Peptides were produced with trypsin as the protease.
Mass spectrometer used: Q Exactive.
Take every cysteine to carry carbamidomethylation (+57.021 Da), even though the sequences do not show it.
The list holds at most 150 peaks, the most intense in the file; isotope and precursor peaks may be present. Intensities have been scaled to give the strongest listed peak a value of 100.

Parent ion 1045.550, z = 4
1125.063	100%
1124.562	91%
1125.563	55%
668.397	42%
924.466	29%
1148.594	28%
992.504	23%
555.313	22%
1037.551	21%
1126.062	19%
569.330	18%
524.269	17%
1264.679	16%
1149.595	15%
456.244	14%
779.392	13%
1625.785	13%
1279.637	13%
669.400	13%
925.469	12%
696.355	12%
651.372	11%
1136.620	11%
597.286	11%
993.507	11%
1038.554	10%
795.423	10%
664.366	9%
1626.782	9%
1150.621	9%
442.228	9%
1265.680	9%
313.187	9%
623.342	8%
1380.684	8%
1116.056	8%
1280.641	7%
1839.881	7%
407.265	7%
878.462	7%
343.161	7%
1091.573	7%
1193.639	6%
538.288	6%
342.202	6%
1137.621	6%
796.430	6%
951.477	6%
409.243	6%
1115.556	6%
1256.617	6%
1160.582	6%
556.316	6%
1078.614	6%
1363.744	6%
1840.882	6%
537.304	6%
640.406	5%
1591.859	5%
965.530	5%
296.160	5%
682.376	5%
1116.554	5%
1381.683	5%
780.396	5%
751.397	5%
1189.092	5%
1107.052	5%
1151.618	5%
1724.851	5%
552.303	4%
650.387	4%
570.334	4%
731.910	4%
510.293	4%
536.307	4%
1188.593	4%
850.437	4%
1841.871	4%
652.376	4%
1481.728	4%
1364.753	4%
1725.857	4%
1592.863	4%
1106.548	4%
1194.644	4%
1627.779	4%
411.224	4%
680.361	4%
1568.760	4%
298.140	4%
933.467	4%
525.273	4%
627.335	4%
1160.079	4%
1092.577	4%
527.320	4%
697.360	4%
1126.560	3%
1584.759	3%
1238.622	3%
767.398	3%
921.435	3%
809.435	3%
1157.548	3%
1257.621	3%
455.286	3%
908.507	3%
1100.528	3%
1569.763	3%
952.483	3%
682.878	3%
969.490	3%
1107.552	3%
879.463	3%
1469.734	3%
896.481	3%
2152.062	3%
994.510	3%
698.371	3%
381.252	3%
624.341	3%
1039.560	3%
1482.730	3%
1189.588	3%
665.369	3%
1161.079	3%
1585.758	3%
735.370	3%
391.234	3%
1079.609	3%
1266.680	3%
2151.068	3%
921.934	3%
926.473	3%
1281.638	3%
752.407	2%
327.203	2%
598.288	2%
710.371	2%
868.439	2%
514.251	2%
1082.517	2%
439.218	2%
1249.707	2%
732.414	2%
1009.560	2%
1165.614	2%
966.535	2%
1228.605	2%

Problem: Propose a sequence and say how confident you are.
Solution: VNVELLPEALGEVVEIVGAPPTIDVGSTTMGVNVDQEFIK
ID confidence: very high

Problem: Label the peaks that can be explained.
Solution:
296.160 → b(3)-NH3
298.140 → int. PEA
313.187 → b(3)
342.202 → int. VEL
343.161 → int. NVE
407.265 → y(3)
409.243 → int. PPTI
411.224 → int. LPEA
442.228 → b(4)
455.286 → int. VELL
456.244 → int. NVEL
524.269 → int. PPTID
525.273 → int. PPTID+i
527.320 → a(5)
536.307 → y(4)
537.304 → b(5)-H2O
538.288 → b(5)-NH3
555.313 → b(5)
556.316 → b(5)+i
597.286 → int. PEALGE
598.288 → int. PEALGE+i
623.342 → int. PPTIDV
624.341 → int. PPTIDV+i
640.406 → a(6)
650.387 → b(6)-H2O
651.372 → b(6)-NH3
652.376 → b(6)-NH3+i
664.366 → y(5)
665.369 → y(5)+i
668.397 → b(6)
669.400 → b(6)+i
779.392 → y(6)
780.396 → y(6)+i
878.462 → y(7)
879.463 → y(7)+i
965.530 → b(9)
966.535 → b(9)+i
992.504 → y(8)
993.507 → y(8)+i
994.510 → y(8)+2i
1078.614 → b(10)
1079.609 → b(10)+i
1091.573 → y(9)
1092.577 → y(9)+i
1115.556 → y(21)-H2O^2
1116.056 → y(21)-H2O^2+i
1116.554 → y(21)-H2O^2+2i
1124.562 → y(21)^2
1125.063 → y(21)^2+i
1125.563 → y(21)^2+2i
1126.062 → y(21)^2+3i
1148.594 → y(10)
1149.595 → y(10)+i
1160.079 → y(22)^2
1160.582 → y(22)^2+i
1161.079 → y(22)^2+2i
1188.593 → y(23)^2
1189.092 → y(23)^2+i
1189.588 → y(23)^2+2i
1264.679 → b(12)
1265.680 → b(12)+i
1266.680 → b(12)+2i
1279.637 → y(11)
1280.641 → y(11)+i
1281.638 → y(11)+2i
1363.744 → b(13)
1364.753 → b(13)+i
1380.684 → y(12)
1381.683 → y(12)+i
1481.728 → y(13)
1482.730 → y(13)+i
1568.760 → y(14)
1569.763 → y(14)+i
1591.859 → b(15)
1592.863 → b(15)+i
1625.785 → y(15)
1626.782 → y(15)+i
1627.779 → y(15)+2i
1724.851 → y(16)
1725.857 → y(16)+i
1839.881 → y(17)
1840.882 → y(17)+i
1841.871 → y(17)+2i
2151.068 → y(20)
2152.062 → y(20)+i

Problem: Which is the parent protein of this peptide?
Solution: TonB-dependent transporter Oar (oar, P38370), residues 107 to 146; number of other genes with the same peptide: 2.

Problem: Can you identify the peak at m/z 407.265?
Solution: The peak at m/z 407.265 is the ion y(3), which here means the last 3 residues (FIK), charge 1+.

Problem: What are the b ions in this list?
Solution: b3, b4, b5, b6, b9, b10, b12, b13 and b15.